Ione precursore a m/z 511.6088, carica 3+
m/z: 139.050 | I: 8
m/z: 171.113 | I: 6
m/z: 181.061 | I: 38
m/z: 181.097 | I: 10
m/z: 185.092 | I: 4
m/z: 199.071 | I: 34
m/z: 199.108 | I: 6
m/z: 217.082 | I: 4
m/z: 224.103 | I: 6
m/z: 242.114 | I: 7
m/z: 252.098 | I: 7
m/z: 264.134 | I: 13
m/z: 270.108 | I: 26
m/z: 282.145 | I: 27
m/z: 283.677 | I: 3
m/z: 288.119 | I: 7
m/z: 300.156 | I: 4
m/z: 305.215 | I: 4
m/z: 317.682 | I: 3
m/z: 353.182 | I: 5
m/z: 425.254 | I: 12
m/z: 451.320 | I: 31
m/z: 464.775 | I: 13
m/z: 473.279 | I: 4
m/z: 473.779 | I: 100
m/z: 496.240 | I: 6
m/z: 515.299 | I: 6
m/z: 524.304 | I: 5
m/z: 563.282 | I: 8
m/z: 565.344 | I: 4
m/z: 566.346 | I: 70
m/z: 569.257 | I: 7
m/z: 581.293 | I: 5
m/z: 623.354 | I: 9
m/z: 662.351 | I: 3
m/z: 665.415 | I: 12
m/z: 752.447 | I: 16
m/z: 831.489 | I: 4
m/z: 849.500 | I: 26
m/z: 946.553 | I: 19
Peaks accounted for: 451.320 = y1, 566.346 = y2, 283.677 = y2++, 665.415 = y3, 752.447 = y4, 849.500 = y5, 425.254 = y5++, 946.553 = y6, 473.779 = y6++, 524.304 = y7++, 623.354 = y9++, 217.082 = b2, 288.119 = b3, 831.489 = y5-H2O, 464.775 = y6-H2O++, 515.299 = y7-H2O++, 199.071 = b2-H2O, 270.108 = b3-H2O, 569.257 = b6-H2O, 171.113 = int PT-CO, 181.097 = int PT-H2O, 185.092 = int PS, 199.108 = int PT, 264.134 = int PPS-H2O, 282.145 = int PPS, 300.156 = int PTT, 496.240 = int PPSVD, 581.293 = int PTTPPS, 305.215 = whole tag
Assignment: [Acetyl]-SSAPTTPPSVDK[TMTpro] - 0.99
Mods: acetylation on the N-terminus and a TMTpro tag on K12 | Molecular formula: C60[13C]7H110N14[15N]2O24 | Bond coverage: 9 of 11 | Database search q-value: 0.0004 | Source protein: Serine/threonine-protein phosphatase 2A 56 kDa regulatory subunit epsilon isoform (Ppp2r5e, Q61151) | Residues: 2-13 | Species: Mus musculus | Precursor neutral mass: 1531.805 Da | Order not shown by the fragments: S1-S2, P4-T5

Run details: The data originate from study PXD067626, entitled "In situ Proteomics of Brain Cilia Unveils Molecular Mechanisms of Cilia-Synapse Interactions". In terms of species, the sample is from Mus musculus. Proximity biotinylation with an Arl13b-TurboID knock-in mouse was used to map the proteome of primary cilia in brain and compare it with kidney cilia. Streptavidin-enriched biotinylated proteins from TurboID and control tissues were quantified by multiplexed TMTpro proteomics after high-pH fractionation. Streptavidin bead enrichment of biotinylated proteins, on-bead trypsin digestion, TMTpro labelling, pooling, high-pH reversed-phase fractionation (6 or 12 fractions); nanoLC on Accucore C18 with FAIMS on Orbitrap Exploris 480 or Ascend, HCD MS2. The sample: extract: streptavidin-enriched biotinylated proteins; fraction: fraction 2. Protease: trypsin. Frag. method: HCD.